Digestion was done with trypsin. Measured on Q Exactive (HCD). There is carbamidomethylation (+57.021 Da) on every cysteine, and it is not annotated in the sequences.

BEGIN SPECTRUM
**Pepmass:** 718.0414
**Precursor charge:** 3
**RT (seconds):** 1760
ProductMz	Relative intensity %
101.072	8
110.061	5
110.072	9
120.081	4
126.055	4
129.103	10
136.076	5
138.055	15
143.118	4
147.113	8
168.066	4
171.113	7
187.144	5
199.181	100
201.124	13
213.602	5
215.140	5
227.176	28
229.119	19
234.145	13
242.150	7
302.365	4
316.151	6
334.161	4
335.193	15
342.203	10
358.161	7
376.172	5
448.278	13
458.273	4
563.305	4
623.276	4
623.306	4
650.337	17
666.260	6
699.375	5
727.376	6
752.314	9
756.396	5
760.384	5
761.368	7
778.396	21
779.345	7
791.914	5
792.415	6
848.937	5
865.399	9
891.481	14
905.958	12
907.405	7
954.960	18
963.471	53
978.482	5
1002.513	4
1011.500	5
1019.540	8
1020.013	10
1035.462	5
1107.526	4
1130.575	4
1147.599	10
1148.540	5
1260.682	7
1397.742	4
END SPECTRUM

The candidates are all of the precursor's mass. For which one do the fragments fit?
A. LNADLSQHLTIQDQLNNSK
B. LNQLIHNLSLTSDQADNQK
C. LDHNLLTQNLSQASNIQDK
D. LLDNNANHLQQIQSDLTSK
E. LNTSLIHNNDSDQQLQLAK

D, sequence LLDNNANHLQQIQSDLTSK. The number of matched b and y ions is 3 for A, 2 for B, 3 for C, 21 for D and 2 for E.

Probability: 0.99
Explained peaks: Imm-Q (101.07), Imm-H (110.07), y1-H2O (129.10), y1 (147.11), internal-LT-CO (187.14), a2 (199.18), internal-LD-CO (201.12), internal-LT (215.14), b2 (227.18), internal-LD (229.12), y2 (234.15), internal-LQ (242.15), internal-SDL (316.15), y3 (335.19), b3 (342.20), y4 (448.28), y5 (563.31), y6 (650.34), y12²⁺ (699.38), y13²⁺ (756.40), y7-H2O (760.38), y7-NH3 (761.37), y7 (778.40), y14²⁺ (791.91), y14²⁺ 13C (792.42), y15²⁺ (848.94), y8 (891.48), y16²⁺ (905.96), y17-NH3²⁺ (954.96), y17²⁺ (963.47), y9-NH3 (1002.51), y18-NH3²⁺ (1011.50), y9 (1019.54), y18²⁺ (1020.01), y10-NH3 (1130.58), y10 (1147.60), y11 (1260.68), y12 (1397.74)